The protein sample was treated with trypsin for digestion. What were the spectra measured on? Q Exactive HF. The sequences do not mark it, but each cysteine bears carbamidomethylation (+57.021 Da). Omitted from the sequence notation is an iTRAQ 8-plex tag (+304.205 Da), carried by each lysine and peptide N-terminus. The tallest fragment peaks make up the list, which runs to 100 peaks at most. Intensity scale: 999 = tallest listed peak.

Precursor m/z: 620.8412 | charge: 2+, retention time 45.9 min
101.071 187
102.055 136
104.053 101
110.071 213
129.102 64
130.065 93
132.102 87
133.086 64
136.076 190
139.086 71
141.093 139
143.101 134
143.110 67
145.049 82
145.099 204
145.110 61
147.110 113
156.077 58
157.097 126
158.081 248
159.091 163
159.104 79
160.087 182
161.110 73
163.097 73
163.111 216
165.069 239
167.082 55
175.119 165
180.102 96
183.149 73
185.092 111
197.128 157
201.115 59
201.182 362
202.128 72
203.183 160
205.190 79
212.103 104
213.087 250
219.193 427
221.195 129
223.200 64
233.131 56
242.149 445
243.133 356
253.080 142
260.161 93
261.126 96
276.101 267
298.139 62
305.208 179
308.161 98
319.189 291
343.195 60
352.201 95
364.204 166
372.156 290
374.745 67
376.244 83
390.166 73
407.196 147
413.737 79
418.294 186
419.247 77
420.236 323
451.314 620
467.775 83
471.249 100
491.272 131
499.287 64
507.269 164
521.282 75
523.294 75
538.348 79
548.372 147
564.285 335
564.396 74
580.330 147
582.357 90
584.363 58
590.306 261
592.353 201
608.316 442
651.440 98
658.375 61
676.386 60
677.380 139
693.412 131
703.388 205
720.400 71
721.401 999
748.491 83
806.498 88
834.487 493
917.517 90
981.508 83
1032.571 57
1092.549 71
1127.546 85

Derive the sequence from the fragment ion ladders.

At charge 2+, a precursor m/z of 620.8412 gives a neutral mass of 1239.668 Da.

y series read C-terminus first; origin at water plus a proton (19.018):
y1 132.102: +113.084 = L/I
y2 260.161: +128.059 = Q
y3 407.196: +147.035 = M(+15.99)
From the last y ion to the whole peptide (MH+): 833.48 = a stretch of undetermined residues

b-ion series, N-terminus onward, starting at 1.007 (a proton):
b1 420.236: +419.229 = D with the terminal +304.21
b2 507.269: +87.033 = S
b3 608.316: +101.047 = T
b4 721.401: +113.085 = L/I
b5 834.487: +113.086 = L/I
b6 981.508: +147.021 = M(+15.99)
What remains between the final b ion and the whole peptide (MH+, less water)? 241.16 = a gap that fits L/I + Q (order open)

We match the spectrum to DSTLIM(ox)QL, calculated mass 1239.669 Da. The masses do not tell L from I, so that choice is not read from the ladders.

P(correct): 99%
Annotated peaks:
101.071  Q immonium
104.053  M immonium
132.102  y1
242.149  y2-H2O
243.133  y2-NH3
260.161  y2
343.195  y3-CH4SO
390.166  y3-NH3
407.196  y3
420.236  b1
507.269  b2
580.330  a3
590.306  b3-H2O
608.316  b3
703.388  b4-H2O
721.401  b4
834.487  b5
917.517  b6-CH4SO
981.508  b6
1092.549  b7-NH3